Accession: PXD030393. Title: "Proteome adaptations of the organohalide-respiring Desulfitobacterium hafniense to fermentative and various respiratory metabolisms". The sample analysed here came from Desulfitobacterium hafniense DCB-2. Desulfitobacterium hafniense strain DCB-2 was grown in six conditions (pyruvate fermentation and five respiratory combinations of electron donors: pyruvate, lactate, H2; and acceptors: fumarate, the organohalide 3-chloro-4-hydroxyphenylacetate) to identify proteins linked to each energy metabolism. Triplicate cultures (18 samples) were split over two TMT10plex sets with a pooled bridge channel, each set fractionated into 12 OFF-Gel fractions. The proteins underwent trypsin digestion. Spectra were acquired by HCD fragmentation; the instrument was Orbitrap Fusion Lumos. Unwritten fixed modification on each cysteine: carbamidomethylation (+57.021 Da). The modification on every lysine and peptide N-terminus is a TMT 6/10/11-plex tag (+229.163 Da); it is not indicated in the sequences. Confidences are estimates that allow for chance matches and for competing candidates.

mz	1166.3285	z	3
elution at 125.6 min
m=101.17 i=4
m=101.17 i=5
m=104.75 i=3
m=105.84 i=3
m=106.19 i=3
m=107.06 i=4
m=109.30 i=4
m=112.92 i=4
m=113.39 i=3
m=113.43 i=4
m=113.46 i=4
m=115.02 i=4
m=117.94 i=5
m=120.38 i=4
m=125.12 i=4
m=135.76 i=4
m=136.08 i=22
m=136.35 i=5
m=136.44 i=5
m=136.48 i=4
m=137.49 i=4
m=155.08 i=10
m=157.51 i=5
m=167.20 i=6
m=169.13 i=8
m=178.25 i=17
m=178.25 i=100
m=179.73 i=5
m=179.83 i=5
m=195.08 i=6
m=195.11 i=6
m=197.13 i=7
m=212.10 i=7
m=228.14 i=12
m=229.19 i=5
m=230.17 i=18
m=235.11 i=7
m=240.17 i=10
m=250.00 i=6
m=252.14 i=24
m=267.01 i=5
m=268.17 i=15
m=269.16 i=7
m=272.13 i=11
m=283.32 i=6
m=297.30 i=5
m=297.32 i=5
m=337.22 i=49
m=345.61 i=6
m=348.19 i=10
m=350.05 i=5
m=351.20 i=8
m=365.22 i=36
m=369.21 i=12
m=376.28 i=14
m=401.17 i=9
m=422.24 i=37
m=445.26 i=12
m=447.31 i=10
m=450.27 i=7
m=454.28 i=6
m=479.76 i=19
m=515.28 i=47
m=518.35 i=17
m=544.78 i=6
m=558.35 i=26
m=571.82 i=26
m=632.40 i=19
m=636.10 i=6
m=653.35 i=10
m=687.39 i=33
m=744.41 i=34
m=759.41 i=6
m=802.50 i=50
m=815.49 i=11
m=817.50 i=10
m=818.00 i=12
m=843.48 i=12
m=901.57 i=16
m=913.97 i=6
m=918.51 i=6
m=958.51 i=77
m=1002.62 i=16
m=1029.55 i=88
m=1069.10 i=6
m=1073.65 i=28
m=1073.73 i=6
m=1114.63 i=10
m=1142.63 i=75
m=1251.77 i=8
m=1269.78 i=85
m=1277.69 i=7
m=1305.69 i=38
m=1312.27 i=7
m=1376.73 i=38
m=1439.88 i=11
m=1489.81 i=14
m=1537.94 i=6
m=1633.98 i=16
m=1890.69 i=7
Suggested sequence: SGALEGVDALYAIVQM(+15.99)PPGIPVATVGINAAK
Reliability: near certain
Formula: C152[13C]8H264N36[15N]2O46S
Precursor mass error: +6.3 ppm
Share of listed intensity explained: 64%
Backbone bonds with an ion: 22 of 30
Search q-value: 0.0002
From protein: N5-carboxyaminoimidazole ribonucleotide mutase (purE, B8FNZ9)
Position in protein: 89-119
Species: Desulfitobacterium hafniense
Residues the ladder does not order: S1-A3, V14-M16, G19-I20, P21-V22, G26-I27
Interpreted peaks: 136.08 Imm-Y, 155.08 internal PG, 169.13 internal PV-CO, 195.11 internal PP, 197.13 internal PV, 228.14 internal VQ, 230.17 cleaved tag, 235.11 internal YA, 252.14 internal PPG, 268.17 internal PGI, 272.13 internal GVD, 348.19 internal ALY, 365.22 internal PPGI, 369.21 internal PVAT, 376.28 y1, 401.17 internal EGVD, 445.26 b3, 447.31 y2, 518.35 y3, 558.35 b4, 632.40 y4, 687.39 b5, 744.41 b6, 802.50 y6, 815.49 a7, 817.50 y15²⁺, 818.00 y15²⁺ M+1, 843.48 b7, 901.57 y7, 958.51 b8, 1002.62 y8, 1029.55 b9, 1073.65 y9, 1114.63 a10, 1142.63 b10, 1251.77 y11-H2O, 1269.78 y11, 1277.69 a11, 1305.69 b11, 1376.73 b12, 1439.88 y13, 1489.81 b13, 1633.98 y15